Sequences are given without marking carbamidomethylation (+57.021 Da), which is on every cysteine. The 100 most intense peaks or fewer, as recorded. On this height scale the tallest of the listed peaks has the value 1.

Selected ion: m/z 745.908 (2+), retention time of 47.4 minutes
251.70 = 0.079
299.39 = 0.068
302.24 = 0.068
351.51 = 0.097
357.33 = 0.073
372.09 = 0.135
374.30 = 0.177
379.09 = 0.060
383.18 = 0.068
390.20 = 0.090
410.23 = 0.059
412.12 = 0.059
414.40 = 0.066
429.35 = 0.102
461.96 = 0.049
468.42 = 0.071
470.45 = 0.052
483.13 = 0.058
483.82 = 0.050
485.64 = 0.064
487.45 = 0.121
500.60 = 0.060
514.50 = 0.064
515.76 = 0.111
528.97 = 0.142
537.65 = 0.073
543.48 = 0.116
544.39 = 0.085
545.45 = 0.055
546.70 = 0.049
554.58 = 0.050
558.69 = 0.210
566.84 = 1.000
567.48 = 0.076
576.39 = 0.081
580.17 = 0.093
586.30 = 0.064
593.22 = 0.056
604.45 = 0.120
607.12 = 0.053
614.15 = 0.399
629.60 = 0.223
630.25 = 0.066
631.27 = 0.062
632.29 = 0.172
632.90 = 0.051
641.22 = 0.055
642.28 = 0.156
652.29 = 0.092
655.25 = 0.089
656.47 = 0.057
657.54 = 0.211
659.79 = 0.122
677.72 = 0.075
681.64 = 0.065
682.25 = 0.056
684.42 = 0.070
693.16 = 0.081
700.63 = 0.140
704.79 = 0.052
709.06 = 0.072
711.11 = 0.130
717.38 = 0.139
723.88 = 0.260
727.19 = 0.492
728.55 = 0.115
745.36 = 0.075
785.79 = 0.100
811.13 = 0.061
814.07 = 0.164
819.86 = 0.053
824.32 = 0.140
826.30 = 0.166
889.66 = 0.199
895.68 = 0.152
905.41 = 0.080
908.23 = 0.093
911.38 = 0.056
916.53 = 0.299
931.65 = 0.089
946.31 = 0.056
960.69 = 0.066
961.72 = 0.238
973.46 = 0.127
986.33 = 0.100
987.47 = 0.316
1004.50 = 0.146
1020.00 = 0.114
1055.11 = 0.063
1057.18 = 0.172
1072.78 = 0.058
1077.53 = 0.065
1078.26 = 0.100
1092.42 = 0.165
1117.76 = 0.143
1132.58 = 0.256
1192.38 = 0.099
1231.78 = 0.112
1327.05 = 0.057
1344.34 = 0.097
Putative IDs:
* LNAEFMQAVLNLK	almost certain, 99%
Formula: C67H111N17O19S; Calculated mass: 1489.7963 Da; Intensity explained: 15%; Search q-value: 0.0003; Observed mass: 1489.801 Da
Annotation: 357.33 = y3-NH3 | 374.30 = y3 | 410.23 = b4-H2O | 470.45 = y4-NH3 | 487.45 = y4 | 586.30 = y5 | 657.54 = y6 | 905.41 = b8 | 916.53 = y8 | 987.47 = b9-NH3 | 1004.50 = b9 | 1117.76 = b10 | 1231.78 = b11

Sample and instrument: Species in the dataset: Acetobacterium wieringae and Anaerotignum neopropionicum DSM 3847. Experimental condition: strain: Acetobacterium wieringae strain JM + Anaerotignum neopropionicum DSM 3847; material: cell pellet; treatment: carbon monoxide with 20 mM acetate; medium: basal medium with 1 mM formate, 0.1 g/L yeast extract, 20 mM acetate, CO/N2/CO2 (50:30:20) headspace; time: day 4; extract: SDS lysate, in-gel trypsin digest; fraction: gel slice 1. Digestion: trypsin. Acquisition: CID on LTQ Orbitrap. Fragments were measured at unit resolution, so match them within 0.5 m/z.